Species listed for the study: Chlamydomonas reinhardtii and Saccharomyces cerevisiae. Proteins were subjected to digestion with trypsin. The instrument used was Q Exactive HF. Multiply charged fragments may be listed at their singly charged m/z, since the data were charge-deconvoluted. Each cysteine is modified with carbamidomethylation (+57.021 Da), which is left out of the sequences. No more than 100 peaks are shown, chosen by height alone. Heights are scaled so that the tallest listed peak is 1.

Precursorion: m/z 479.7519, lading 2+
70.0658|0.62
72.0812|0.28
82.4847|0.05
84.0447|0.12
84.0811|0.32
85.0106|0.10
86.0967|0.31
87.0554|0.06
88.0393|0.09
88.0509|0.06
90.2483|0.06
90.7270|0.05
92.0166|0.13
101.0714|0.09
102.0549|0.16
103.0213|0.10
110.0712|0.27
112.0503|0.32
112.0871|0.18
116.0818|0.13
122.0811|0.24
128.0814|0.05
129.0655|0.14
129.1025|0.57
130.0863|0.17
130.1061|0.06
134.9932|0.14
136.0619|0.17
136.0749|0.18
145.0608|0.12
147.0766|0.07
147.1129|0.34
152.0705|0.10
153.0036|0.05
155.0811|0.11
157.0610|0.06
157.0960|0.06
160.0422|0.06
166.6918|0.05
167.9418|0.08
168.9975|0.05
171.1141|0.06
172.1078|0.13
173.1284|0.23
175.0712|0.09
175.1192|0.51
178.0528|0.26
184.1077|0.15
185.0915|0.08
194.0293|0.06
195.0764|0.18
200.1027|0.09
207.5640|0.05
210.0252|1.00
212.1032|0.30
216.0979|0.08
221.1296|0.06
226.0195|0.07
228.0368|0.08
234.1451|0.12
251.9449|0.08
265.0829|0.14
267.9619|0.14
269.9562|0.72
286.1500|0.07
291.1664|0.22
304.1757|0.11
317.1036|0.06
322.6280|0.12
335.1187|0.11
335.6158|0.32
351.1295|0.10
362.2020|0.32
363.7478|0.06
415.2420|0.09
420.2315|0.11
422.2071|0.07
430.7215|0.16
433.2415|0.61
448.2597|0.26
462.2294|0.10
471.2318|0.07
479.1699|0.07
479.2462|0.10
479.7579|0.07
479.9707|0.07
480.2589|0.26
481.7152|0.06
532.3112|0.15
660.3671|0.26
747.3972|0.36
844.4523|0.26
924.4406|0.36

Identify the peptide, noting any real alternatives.
NPSGAVAAGSK 0.99

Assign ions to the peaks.
y1 at 147.11; y2 at 234.15; y3 at 291.17; y4 at 362.20; y5 at 433.24; y6 at 532.31; y8 at 660.37; y9 at 747.40; y10 at 844.45; b2 at 212.10; y1-H2O at 129.10; y1-NH3 at 130.09; b2-NH3 at 195.08; a1 at 87.06; a2 at 184.11; int AAG at 200.10; int SGA at 216.10; imm P at 70.07; imm V at 72.08; imm K-NH3 at 84.08; y1-H2O isotope at 130.11